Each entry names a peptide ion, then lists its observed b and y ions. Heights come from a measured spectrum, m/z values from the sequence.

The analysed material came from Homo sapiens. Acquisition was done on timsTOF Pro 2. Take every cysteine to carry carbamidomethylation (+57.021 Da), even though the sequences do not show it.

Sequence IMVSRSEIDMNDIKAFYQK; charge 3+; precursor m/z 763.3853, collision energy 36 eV
m/z=275.171, h=11, ann=y2
m/z=344.200, h=25, ann=b3
m/z=392.721, h=22, ann=y6^2
m/z=438.235, h=10, ann=y3
m/z=449.263, h=100, ann=y7^2
m/z=516.263, h=25, ann=b9^2
m/z=563.798, h=40, ann=y9^2
m/z=585.303, h=35, ann=y4
m/z=587.333, h=23, ann=b5
m/z=629.318, h=34, ann=y10^2
m/z=638.805, h=43, ann=b11^2
m/z=656.340, h=63, ann=y5
m/z=686.832, h=10, ann=y11^2
m/z=696.318, h=73, ann=b12^2
m/z=784.435, h=36, ann=y6
m/z=803.408, h=26, ann=b7
m/z=852.426, h=19, ann=b15^2
m/z=897.519, h=22, ann=y7
m/z=916.492, h=32, ann=b8
m/z=925.961, h=30, ann=b16^2
m/z=929.462, h=43, ann=y15^2
m/z=972.978, h=10, ann=y16^2
m/z=1007.492, h=45, ann=b17^2
m/z=1012.546, h=10, ann=y8
m/z=1022.512, h=24, ann=y17^2
m/z=1031.519, h=77, ann=b9
m/z=1071.522, h=75, ann=b18^2
m/z=1088.032, h=26, ann=y18^2
m/z=1126.589, h=48, ann=y9
m/z=1162.559, h=66, ann=b10
m/z=1257.630, h=10, ann=y10
m/z=1276.602, h=19, ann=b11
m/z=1372.657, h=22, ann=y11
m/z=1391.629, h=36, ann=b12
m/z=1504.713, h=21, ann=b13
m/z=1614.783, h=20, ann=y13

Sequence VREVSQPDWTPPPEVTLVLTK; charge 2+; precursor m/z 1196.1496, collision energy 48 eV
m/z=674.445, h=100, ann=y6
m/z=911.458, h=13, ann=b8
m/z=1198.585, h=39, ann=b10
m/z=1480.841, h=30, ann=y13
m/z=1618.786, h=75, ann=b14

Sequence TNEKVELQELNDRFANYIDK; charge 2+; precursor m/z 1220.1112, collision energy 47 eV
m/z=473.235, h=78, ann=b4
m/z=572.304, h=81, ann=b5
m/z=652.330, h=65, ann=y5
m/z=870.436, h=44, ann=y7
m/z=1071.532, h=100, ann=b9
m/z=1255.607, h=20, ann=y10
m/z=1368.691, h=41, ann=y11
m/z=1413.686, h=39, ann=b12

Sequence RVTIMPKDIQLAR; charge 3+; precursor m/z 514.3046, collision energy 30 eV
m/z=256.177, h=13, ann=b2
m/z=357.224, h=11, ann=b3
m/z=359.240, h=19, ann=y3
m/z=422.256, h=37, ann=y7^2
m/z=470.309, h=63, ann=b4
m/z=470.782, h=11, ann=y8^2
m/z=471.266, h=5, ann=b8^2
m/z=487.299, h=40, ann=y4
m/z=527.807, h=49, ann=b9^2
m/z=536.303, h=37, ann=y9^2
m/z=600.383, h=77, ann=y5
m/z=601.349, h=100, ann=b5
m/z=643.368, h=27, ann=y11^2
m/z=698.402, h=23, ann=b6
m/z=715.410, h=35, ann=y6
m/z=826.497, h=5, ann=b7
m/z=843.505, h=23, ann=y7
m/z=940.557, h=21, ann=y8
m/z=941.524, h=24, ann=b8
m/z=1054.608, h=10, ann=b9

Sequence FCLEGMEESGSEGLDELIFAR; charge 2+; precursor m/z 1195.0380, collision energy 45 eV
m/z=308.106, h=53, ann=b2
m/z=393.224, h=100, ann=y3
m/z=421.190, h=56, ann=b3
m/z=506.309, h=30, ann=y4
m/z=550.233, h=89, ann=b4
m/z=607.254, h=14, ann=b5
m/z=619.393, h=25, ann=y5
m/z=738.295, h=46, ann=b6
m/z=863.462, h=38, ann=y7
m/z=867.338, h=23, ann=b7
m/z=996.380, h=68, ann=b8
m/z=1033.568, h=42, ann=y9
m/z=1083.412, h=59, ann=b9
m/z=1162.610, h=12, ann=y10
m/z=1249.642, h=29, ann=y11
m/z=1306.664, h=49, ann=y12
m/z=1356.508, h=49, ann=b12
m/z=1522.738, h=11, ann=y14
m/z=1651.781, h=16, ann=y15

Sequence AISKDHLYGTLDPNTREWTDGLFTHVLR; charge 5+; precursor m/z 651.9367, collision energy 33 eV
m/z=262.669, h=78, ann=y4^2
m/z=313.193, h=69, ann=y5^2
m/z=326.674, h=20, ann=b6^2
m/z=383.216, h=35, ann=b7^2
m/z=386.727, h=36, ann=y6^2
m/z=387.271, h=67, ann=y3
m/z=400.255, h=23, ann=b4
m/z=443.269, h=22, ann=y7^2
m/z=471.780, h=16, ann=y8^2
m/z=515.282, h=15, ann=b5
m/z=524.330, h=75, ann=y4
m/z=543.783, h=14, ann=b10^2
m/z=625.378, h=100, ann=y5
m/z=652.341, h=48, ann=b6
m/z=657.838, h=26, ann=b12^2
m/z=765.425, h=14, ann=b7
m/z=772.446, h=16, ann=y6
m/z=928.489, h=7, ann=b8
m/z=942.552, h=18, ann=y8
m/z=971.500, h=30, ann=y16^2
m/z=985.510, h=16, ann=b9
m/z=1029.014, h=7, ann=y17^2
m/z=1057.579, h=56, ann=y9
m/z=1164.590, h=28, ann=y20^2
m/z=1186.069, h=8, ann=b21^2
m/z=1246.122, h=7, ann=y21^2
m/z=1314.669, h=16, ann=b12

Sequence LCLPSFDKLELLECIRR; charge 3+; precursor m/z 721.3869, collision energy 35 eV
m/z=274.122, h=72, ann=b2
m/z=331.220, h=27, ann=y2
m/z=367.192, h=18, ann=y5^2
m/z=387.206, h=35, ann=b3
m/z=423.734, h=54, ann=y6^2
m/z=480.276, h=65, ann=y7^2
m/z=544.798, h=16, ann=y8^2
m/z=601.340, h=38, ann=y9^2
m/z=604.335, h=16, ann=y4
m/z=665.387, h=31, ann=y10^2
m/z=839.951, h=19, ann=y13^2
m/z=888.477, h=100, ann=y14^2
m/z=945.019, h=42, ann=y15^2
m/z=1025.035, h=26, ann=y16^2
m/z=1088.588, h=6, ann=y8
m/z=1201.672, h=24, ann=y9
m/z=1329.767, h=8, ann=y10

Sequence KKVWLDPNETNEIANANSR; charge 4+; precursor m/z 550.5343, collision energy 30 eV
m/z=356.266, h=67, ann=b3
m/z=376.194, h=32, ann=y3
m/z=447.231, h=27, ann=y4
m/z=542.345, h=9, ann=b4
m/z=545.268, h=18, ann=y10^2
m/z=555.801, h=54, ann=b9^2
m/z=561.274, h=74, ann=y5
m/z=632.311, h=100, ann=y6
m/z=655.429, h=22, ann=b5
m/z=663.346, h=66, ann=b11^2
m/z=727.867, h=37, ann=b12^2
m/z=745.395, h=19, ann=y7
m/z=770.456, h=48, ann=b6
m/z=784.409, h=22, ann=b13^2
m/z=874.438, h=23, ann=y8
m/z=922.432, h=40, ann=y16^2
m/z=1110.594, h=47, ann=b9

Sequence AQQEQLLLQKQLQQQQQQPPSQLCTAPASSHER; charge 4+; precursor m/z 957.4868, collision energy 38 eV
m/z=392.191, h=53, ann=y7^2
m/z=427.709, h=66, ann=y8^2
m/z=441.220, h=9, ann=y3
m/z=457.204, h=51, ann=b4
m/z=528.253, h=47, ann=y4
m/z=558.249, h=46, ann=y10^2
m/z=585.263, h=53, ann=b5
m/z=615.284, h=53, ann=y5
m/z=678.820, h=26, ann=y12^2
m/z=686.322, h=47, ann=y6
m/z=698.347, h=73, ann=b6
m/z=711.409, h=73, ann=b12^2
m/z=770.862, h=28, ann=y14^2
m/z=783.374, h=9, ann=y7
m/z=811.431, h=26, ann=b7
m/z=819.389, h=100, ann=y15^2
m/z=854.411, h=42, ann=y8
m/z=883.418, h=45, ann=y16^2
m/z=924.515, h=24, ann=b8
m/z=947.447, h=56, ann=y17^2
m/z=955.459, h=65, ann=y9
m/z=967.526, h=13, ann=b16^2
m/z=1011.477, h=33, ann=y18^2
m/z=1052.573, h=39, ann=b9
m/z=1075.506, h=44, ann=y19^2
m/z=1115.490, h=31, ann=y10
m/z=1139.535, h=20, ann=y20^2
m/z=1203.564, h=11, ann=y21^2
m/z=1228.574, h=25, ann=y11
m/z=1260.106, h=9, ann=y22^2
m/z=1324.136, h=34, ann=y23^2
m/z=1388.183, h=22, ann=y24^2
m/z=1443.665, h=9, ann=y13
m/z=1540.717, h=9, ann=y14
m/z=1549.870, h=25, ann=b13